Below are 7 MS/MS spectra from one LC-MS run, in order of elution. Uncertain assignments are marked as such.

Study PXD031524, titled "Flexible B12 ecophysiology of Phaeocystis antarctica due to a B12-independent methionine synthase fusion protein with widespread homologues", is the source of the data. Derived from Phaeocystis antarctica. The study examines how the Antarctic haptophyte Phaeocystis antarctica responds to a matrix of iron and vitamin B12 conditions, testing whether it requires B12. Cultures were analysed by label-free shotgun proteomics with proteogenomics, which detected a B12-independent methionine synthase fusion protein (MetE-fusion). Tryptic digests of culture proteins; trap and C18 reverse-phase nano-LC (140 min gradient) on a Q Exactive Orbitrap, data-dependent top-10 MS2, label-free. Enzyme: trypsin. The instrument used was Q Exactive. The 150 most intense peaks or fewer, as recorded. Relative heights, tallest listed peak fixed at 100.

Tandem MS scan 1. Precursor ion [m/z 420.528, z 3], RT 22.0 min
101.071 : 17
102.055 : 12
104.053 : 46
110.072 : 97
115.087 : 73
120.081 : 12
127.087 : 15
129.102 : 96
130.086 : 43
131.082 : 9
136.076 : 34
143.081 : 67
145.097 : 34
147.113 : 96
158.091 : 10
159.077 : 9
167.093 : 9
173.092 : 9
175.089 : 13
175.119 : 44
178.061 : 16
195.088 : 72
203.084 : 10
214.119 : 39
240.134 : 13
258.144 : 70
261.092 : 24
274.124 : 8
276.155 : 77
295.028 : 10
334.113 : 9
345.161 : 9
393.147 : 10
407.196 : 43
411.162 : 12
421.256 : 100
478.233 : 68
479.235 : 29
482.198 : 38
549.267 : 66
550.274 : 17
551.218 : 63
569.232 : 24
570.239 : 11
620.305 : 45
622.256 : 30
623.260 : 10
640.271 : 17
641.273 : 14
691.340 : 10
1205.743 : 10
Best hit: GHTDASAAAAMEK [near certain, 99%]
Labelled peaks:
y1 147.113
y2 276.155
y3 407.196
y4 478.233
y5 549.267
y6 620.305
y7 691.340
b2 195.088
b4 411.162
b5 482.198
b6 569.232
b7 640.271
y1-H2O 129.102
y1-NH3 130.086
y2-H2O 258.144
b4-H2O 393.147
b6-H2O 551.218
b7-H2O 622.256
a2 167.093
int. AA-CO 115.087
int. AS-CO 131.082
int. AA 143.081
int. AS 159.077
int. AM-CO 175.089
int. AM 203.084
int. AAA 214.119
int. ME 261.092
int. AAAM 345.161
immonium E 102.055
immonium M 104.053
immonium H 110.072
y4 iso1 479.235
y5 iso1 550.274
b6 iso1 570.239
b7-H2O iso1 623.260
b7 iso1 641.273

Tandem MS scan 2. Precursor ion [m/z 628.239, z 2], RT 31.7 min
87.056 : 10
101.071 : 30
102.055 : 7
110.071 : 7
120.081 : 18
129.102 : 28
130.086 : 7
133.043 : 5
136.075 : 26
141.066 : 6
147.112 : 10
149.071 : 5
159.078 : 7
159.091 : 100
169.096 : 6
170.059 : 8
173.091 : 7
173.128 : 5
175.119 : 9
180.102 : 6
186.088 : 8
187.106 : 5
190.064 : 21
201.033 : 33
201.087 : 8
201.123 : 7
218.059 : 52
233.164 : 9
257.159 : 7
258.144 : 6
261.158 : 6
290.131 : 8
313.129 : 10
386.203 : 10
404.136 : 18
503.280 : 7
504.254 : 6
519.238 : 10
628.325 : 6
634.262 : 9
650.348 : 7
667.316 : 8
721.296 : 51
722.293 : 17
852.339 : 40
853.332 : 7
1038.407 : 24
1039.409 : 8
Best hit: GC[Carbamidomethyl]WMSDDEQK [near certain, 99%]
Labelled peaks:
y1 147.112
y4 519.238
y5 634.262
y6 721.296
y7 852.339
y8 1038.407
b2 218.059
b3 404.136
y1-H2O 129.102
y1-NH3 130.086
y2-H2O 257.159
y2-NH3 258.144
y3-H2O 386.203
a2 190.064
immonium Q 101.071
immonium E 102.055
immonium C(cam) 133.043
immonium W 159.091
y6 iso1 722.293
y8 iso1 1039.409

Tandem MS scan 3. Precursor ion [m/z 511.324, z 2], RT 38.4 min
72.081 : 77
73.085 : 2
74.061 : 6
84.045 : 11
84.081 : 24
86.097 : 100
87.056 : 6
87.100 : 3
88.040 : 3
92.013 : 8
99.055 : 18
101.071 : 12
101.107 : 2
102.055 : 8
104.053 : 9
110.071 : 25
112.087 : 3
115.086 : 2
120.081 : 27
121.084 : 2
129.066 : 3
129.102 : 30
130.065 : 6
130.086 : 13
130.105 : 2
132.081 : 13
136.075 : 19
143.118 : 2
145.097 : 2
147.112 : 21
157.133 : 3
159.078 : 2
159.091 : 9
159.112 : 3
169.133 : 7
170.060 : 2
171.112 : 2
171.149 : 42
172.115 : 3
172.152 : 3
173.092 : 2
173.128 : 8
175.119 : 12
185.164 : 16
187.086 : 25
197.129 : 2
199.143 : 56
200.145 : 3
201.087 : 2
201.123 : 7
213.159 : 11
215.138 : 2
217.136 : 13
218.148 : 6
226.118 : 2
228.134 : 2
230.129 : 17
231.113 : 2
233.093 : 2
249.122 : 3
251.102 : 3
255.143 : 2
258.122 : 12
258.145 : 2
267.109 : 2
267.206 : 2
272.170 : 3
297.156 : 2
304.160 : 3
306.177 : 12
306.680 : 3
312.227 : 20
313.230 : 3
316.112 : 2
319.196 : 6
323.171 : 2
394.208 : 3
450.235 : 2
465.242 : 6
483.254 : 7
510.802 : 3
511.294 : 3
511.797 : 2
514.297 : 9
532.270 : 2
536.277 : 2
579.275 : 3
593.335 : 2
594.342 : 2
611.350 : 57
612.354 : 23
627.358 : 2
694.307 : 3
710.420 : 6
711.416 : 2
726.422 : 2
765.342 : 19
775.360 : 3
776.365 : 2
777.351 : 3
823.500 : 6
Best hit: VVLVPPQAAK [near certain, 99%]
Labelled peaks:
y1 147.112
y2 218.148
y5 514.297
y6 611.350
y6++ 306.177
y7 710.420
y8 823.500
b2 199.143
b3 312.227
y1-H2O 129.102
y1-NH3 130.086
y2-NH3 201.123
a2 171.149
int. VP-CO 169.133
int. VL-CO 185.164
int. VP 197.129
int. VL 213.159
int. PQ 226.118
int. PQA 297.156
int. PPQ 323.171
int. PPQA 394.208
int. PPQAA 465.242
immonium V 72.081
immonium Q-NH3 84.045
immonium K-NH3 84.081
immonium L/I 86.097
immonium Q 101.071
immonium K 101.107
immonium V iso1 73.085
immonium L/I iso1 87.100
y1-H2O iso1 130.105
a2 iso1 172.152
b2 iso1 200.145
y6++ iso1 306.680
b3 iso1 313.230
y6 iso1 612.354

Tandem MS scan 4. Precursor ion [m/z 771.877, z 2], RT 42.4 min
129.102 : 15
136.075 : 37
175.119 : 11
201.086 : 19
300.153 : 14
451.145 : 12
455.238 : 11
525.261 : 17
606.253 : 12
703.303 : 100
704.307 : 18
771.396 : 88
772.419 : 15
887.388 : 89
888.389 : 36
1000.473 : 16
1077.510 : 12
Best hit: AEVATALPSPPC[Carbamidomethyl]SDK [very likely, 90%]
Labelled peaks:
y5 606.253
y6 703.303
y8 887.388
y9 1000.473
b2 201.086
b3 300.153
y1-H2O 129.102
b6-H2O 525.261
y6 iso1 704.307
y8 iso1 888.389

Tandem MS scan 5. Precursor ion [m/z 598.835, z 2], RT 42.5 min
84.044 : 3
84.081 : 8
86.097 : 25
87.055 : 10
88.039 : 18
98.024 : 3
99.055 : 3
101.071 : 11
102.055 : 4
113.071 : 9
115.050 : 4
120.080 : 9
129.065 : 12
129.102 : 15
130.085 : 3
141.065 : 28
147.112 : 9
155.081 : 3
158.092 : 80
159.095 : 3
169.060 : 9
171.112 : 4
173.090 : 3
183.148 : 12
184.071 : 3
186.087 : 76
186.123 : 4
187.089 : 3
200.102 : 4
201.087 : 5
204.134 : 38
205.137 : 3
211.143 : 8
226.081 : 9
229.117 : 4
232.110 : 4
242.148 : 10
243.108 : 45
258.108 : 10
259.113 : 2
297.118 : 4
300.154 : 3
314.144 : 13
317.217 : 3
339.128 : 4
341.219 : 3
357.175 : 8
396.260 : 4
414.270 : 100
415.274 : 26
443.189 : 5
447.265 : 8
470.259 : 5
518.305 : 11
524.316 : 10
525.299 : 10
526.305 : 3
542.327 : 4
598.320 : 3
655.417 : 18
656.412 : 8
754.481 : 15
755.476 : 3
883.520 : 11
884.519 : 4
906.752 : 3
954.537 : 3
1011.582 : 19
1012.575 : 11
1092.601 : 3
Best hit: NAKRHWSLGK [very likely, 90%]
Labelled peaks:
y1 147.112
y2 204.134
y3 317.217
y8 1011.582
b2 186.087
y1-H2O 129.102
y1-NH3 130.085
y2-H2O 186.123
b2-NH3 169.060
a1 87.055
a2 158.092
immonium K-NH3 84.081
immonium L/I 86.097
a2 iso1 159.095
b2 iso1 187.089
y2 iso1 205.137

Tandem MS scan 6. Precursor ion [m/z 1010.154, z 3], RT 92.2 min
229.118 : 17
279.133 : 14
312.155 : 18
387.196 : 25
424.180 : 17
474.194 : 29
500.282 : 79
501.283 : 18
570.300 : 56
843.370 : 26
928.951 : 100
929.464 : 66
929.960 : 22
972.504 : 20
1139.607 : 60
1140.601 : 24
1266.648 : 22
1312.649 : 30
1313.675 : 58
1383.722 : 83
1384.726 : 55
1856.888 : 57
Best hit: EVTPSSGSDALQPGGFDPFPADKLDIPDR [toss-up, 60%]
Labelled peaks:
y3 387.196
y4 500.282
y10 1139.607
y10++ 570.300
y12 1383.722
y17 1856.888
y17++ 928.951
b2 229.118
b3-H2O 312.155
b26-H2O++ 1312.649
int. PGGFD 474.194
y4 iso1 501.283
y10 iso1 1140.601
y12 iso1 1384.726

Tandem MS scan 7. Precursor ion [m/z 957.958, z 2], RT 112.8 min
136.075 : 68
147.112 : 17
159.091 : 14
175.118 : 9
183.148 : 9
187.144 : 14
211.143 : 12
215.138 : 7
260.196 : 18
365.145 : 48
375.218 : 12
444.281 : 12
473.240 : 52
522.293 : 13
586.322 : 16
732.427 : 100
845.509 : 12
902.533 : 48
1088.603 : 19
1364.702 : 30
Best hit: NSYWEM[Oxidation]WGLPLFDIK [near certain, 99%]
Labelled peaks:
y1 147.112
y2 260.196
y3 375.218
y4 522.293
y6 732.427
y7 845.509
y8 902.533
y9 1088.603
y11 1364.702
b3 365.145
int. LP-CO 183.148
int. LP 211.143
int. PLFD 473.240
int. PLFDI 586.322
immonium Y 136.075
immonium W 159.091